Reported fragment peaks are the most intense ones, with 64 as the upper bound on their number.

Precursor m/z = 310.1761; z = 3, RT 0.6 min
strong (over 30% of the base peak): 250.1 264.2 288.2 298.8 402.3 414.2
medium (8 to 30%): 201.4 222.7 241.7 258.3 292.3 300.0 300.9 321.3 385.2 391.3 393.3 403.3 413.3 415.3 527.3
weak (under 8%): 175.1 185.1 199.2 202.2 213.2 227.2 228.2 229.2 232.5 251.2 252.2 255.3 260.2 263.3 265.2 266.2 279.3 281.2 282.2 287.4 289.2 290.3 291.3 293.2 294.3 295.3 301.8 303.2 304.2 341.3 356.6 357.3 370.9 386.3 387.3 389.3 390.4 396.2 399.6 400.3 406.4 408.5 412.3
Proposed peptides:
#1 IGENINIR, 99%
Mods: none | Monoisotopic mass: 927.5138 Da | Precursor mass error: -7.9 ppm | Share of listed intensity explained: 45% | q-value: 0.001 | Stretches of unproven order: I1-N4
Identified fragments:
y3	402.3
b4	414.2
b5 2+	264.2
y2	288.2
y3-NH3	385.2
y3 iso1	403.3
y4 2+	258.3
b6 2+	321.3
b4 iso1	415.3
b5	527.3
y1	175.1
y3-NH3 iso1	386.3

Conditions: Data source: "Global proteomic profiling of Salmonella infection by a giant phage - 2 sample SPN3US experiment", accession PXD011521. The digesting enzyme was trypsin. For these measurements the instrument was LTQ Orbitrap Velos. Fragments were measured at unit resolution, so match them within 0.5 m/z.